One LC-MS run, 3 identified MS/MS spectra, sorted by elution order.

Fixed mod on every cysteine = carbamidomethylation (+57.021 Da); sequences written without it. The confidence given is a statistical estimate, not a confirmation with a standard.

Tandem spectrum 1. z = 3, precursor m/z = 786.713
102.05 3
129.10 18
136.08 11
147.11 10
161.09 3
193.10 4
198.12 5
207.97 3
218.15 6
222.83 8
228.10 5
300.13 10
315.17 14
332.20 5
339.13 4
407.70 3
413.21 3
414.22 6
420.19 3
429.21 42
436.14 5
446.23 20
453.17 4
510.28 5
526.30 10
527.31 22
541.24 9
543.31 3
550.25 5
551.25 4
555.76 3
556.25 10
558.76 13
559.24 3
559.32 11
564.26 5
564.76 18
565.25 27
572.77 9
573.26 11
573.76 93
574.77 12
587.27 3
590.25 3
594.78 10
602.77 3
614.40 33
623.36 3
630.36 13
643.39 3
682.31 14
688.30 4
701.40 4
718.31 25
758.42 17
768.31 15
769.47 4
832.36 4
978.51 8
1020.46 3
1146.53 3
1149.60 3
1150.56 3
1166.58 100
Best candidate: ERVCLLGCGFSTGYGAAINNAK
Assignment confidence: probable
Modifications: only the fixed ones
Elemental formula: C100H160N30O32S2
Explained intensity: 41%
Bonds covered: 10 of 21
Annotation:
102.05 3 a(1)
129.10 18 y(1)-H2O
136.08 11 immonium Y
147.11 10 y(1)
161.09 3 n/a
193.10 4 n/a
198.12 5 n/a
207.97 3 n/a
218.15 6 y(2)
222.83 8 n/a
228.10 5 n/a
300.13 10 int. NNA
315.17 14 y(3)-NH3
332.20 5 y(3)
339.13 4 n/a
407.70 3 n/a
413.21 3 int. AINN
414.22 6 n/a
420.19 3 n/a
429.21 42 y(4)-NH3
436.14 5 n/a
446.23 20 y(4)
453.17 4 n/a
510.28 5 n/a
526.30 10 n/a
527.31 22 n/a
541.24 9 n/a
543.31 3 n/a
550.25 5 n/a
551.25 4 n/a
555.76 3 n/a
556.25 10 n/a
558.76 13 n/a
559.24 3 n/a
559.32 11 y(5)
564.26 5 n/a
564.76 18 n/a
565.25 27 n/a
572.77 9 n/a
573.26 11 n/a
573.76 93 n/a
574.77 12 n/a
587.27 3 n/a
590.25 3 n/a
594.78 10 n/a
602.77 3 n/a
614.40 33 n/a
623.36 3 n/a
630.36 13 y(6)
643.39 3 n/a
682.31 14 b(12)-NH3++
688.30 4 n/a
701.40 4 y(7)
718.31 25 n/a
758.42 17 y(8)
768.31 15 n/a
769.47 4 n/a
832.36 4 n/a
978.51 8 y(10)
1020.46 3 n/a
1146.53 3 n/a
1149.60 3 n/a
1150.56 3 n/a
1166.58 100 y(12)

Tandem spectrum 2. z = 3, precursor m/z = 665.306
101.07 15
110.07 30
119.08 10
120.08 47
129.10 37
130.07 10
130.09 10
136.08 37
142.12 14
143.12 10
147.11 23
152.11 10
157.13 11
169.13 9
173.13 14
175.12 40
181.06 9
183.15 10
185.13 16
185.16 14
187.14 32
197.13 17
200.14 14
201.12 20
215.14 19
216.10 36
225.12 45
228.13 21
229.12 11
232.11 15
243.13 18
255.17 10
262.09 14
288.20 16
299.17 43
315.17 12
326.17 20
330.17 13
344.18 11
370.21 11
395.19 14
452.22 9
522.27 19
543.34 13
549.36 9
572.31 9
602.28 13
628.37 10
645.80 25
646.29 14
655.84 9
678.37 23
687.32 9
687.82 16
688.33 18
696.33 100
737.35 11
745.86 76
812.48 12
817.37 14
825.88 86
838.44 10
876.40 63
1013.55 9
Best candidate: (+42.01)-SLTCVTSSHWDRPYSR
Assignment confidence: probable
Modifications: acetylation on the N-terminus
Elemental formula: C85H128N26O28S
Explained intensity: 52%
Bonds covered: 9 of 15
Annotation:
101.07 15 n/a
110.07 30 immonium H
119.08 10 n/a
120.08 47 n/a
129.10 37 n/a
130.07 10 n/a
130.09 10 n/a
136.08 37 immonium Y
142.12 14 n/a
143.12 10 n/a
147.11 23 n/a
152.11 10 n/a
157.13 11 n/a
169.13 9 n/a
173.13 14 int. VT-CO
175.12 40 y(1)
181.06 9 n/a
183.15 10 n/a
185.13 16 n/a
185.16 14 n/a
187.14 32 n/a
197.13 17 n/a
200.14 14 n/a
201.12 20 int. VT
215.14 19 a(2)
216.10 36 n/a
225.12 45 b(2)-H2O
228.13 21 n/a
229.12 11 n/a
232.11 15 n/a
243.13 18 b(2)
255.17 10 n/a
262.09 14 int. TC
288.20 16 n/a
299.17 43 n/a
315.17 12 n/a
326.17 20 b(3)-H2O
330.17 13 n/a
344.18 11 b(3)
370.21 11 n/a
395.19 14 n/a
452.22 9 n/a
522.27 19 y(4)
543.34 13 n/a
549.36 9 n/a
572.31 9 n/a
602.28 13 y(9)++
628.37 10 n/a
645.80 25 y(10)++
646.29 14 n/a
655.84 9 n/a
678.37 23 y(5)
687.32 9 y(11)-H2O++
687.82 16 n/a
688.33 18 n/a
696.33 100 y(11)++
737.35 11 y(12)-NH3++
745.86 76 y(12)++
812.48 12 n/a
817.37 14 y(13)-NH3++
825.88 86 y(13)++
838.44 10 n/a
876.40 63 y(14)++
1013.55 9 n/a

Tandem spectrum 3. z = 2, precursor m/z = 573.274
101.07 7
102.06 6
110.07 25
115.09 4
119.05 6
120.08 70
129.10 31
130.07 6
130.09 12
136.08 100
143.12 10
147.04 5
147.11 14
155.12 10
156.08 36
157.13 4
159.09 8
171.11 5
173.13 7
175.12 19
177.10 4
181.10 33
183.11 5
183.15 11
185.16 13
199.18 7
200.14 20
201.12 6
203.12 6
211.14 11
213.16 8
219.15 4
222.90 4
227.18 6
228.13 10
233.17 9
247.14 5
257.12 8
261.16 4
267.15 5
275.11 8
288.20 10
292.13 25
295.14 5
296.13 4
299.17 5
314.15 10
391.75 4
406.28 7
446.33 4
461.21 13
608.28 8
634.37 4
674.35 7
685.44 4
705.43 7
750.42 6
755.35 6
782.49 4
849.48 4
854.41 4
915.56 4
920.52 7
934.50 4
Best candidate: YQVFFFGTH
Assignment confidence: confident
Modifications: none
Elemental formula: C58H72N12O13
Explained intensity: 51%
Bonds covered: 7 of 8
Annotation:
101.07 7 immonium Q
102.06 6 n/a
110.07 25 immonium H
115.09 4 n/a
119.05 6 n/a
120.08 70 immonium F
129.10 31 n/a
130.07 6 n/a
130.09 12 n/a
136.08 100 immonium Y
143.12 10 n/a
147.04 5 n/a
147.11 14 n/a
155.12 10 n/a
156.08 36 y(1)
157.13 4 n/a
159.09 8 n/a
171.11 5 n/a
173.13 7 n/a
175.12 19 n/a
177.10 4 n/a
181.10 33 n/a
183.11 5 n/a
183.15 11 n/a
185.16 13 n/a
199.18 7 n/a
200.14 20 int. QV-CO
201.12 6 n/a
203.12 6 n/a
211.14 11 n/a
213.16 8 n/a
219.15 4 int. VF-CO
222.90 4 n/a
227.18 6 n/a
228.13 10 int. QV
233.17 9 n/a
247.14 5 int. VF
257.12 8 y(2)
261.16 4 n/a
267.15 5 int. FF-CO
275.11 8 b(2)-NH3
288.20 10 n/a
292.13 25 b(2)
295.14 5 int. FF
296.13 4 y(3)-H2O
299.17 5 n/a
314.15 10 y(3)
391.75 4 n/a
406.28 7 n/a
446.33 4 n/a
461.21 13 y(4)
608.28 8 y(5)
634.37 4 n/a
674.35 7 n/a
685.44 4 n/a
705.43 7 n/a
750.42 6 n/a
755.35 6 y(6)
782.49 4 n/a
849.48 4 n/a
854.41 4 y(7)
915.56 4 n/a
920.52 7 n/a
934.50 4 n/a

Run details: This one is from Homo sapiens. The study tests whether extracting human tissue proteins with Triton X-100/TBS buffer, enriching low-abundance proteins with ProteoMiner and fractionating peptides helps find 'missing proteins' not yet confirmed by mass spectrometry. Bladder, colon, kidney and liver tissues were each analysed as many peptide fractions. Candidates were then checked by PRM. The sample: material: liver tissue; method: LC-MS/MS, Q Exactive HF. Fragmentation used: HCD.